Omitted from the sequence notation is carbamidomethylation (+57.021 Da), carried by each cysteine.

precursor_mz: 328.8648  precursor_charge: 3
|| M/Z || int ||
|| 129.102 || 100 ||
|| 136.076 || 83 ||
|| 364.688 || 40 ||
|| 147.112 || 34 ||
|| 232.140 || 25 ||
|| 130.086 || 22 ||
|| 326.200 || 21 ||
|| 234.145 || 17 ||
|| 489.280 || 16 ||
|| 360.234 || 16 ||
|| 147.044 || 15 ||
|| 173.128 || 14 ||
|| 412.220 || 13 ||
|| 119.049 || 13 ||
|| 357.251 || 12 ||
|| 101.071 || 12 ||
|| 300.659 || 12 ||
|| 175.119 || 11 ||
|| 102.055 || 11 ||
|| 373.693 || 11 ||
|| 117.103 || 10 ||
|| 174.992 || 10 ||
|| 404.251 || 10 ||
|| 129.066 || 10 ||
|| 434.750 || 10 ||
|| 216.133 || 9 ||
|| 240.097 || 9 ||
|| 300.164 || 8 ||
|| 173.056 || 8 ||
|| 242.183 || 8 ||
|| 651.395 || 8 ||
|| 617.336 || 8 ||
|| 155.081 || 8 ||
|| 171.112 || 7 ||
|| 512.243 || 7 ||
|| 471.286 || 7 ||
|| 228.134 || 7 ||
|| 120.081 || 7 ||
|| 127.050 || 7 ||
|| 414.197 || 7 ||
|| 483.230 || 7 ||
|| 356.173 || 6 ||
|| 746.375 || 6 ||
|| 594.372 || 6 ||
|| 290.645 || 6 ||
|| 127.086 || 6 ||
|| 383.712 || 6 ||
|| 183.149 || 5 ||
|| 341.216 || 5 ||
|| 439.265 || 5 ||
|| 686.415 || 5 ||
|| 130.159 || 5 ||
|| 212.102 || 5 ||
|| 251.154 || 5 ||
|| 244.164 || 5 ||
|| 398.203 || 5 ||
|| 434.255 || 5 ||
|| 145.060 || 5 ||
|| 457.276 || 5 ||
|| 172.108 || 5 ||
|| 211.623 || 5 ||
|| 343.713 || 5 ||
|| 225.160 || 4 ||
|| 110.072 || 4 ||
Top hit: VQASKNPLK - probable, 90%
Mods: none
Monoisotopic mass: 983.5764 Da
Cleavages seen: 5 of 8
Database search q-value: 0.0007
Protein match: Supervillin (Svil, Q8K4L3)
Position in protein: 1314-1322
Precursor neutral mass: 983.573 Da
Fragment ions: 101.071 (immonium Q); 129.102 (y1-H2O); 130.086 (y1-NH3); 147.112 (y1); 228.134 (b2); 242.183 (y2-H2O); 343.713 (y6++); 357.251 (y3); 434.255 (y8-H2O++); 434.750 (y8-NH3++); 471.286 (y4); 686.415 (y6)

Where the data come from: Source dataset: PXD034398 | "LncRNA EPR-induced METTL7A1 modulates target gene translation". Biological source: Mus musculus. Protease for the digest: trypsin. Instrument of acquisition: Q Exactive.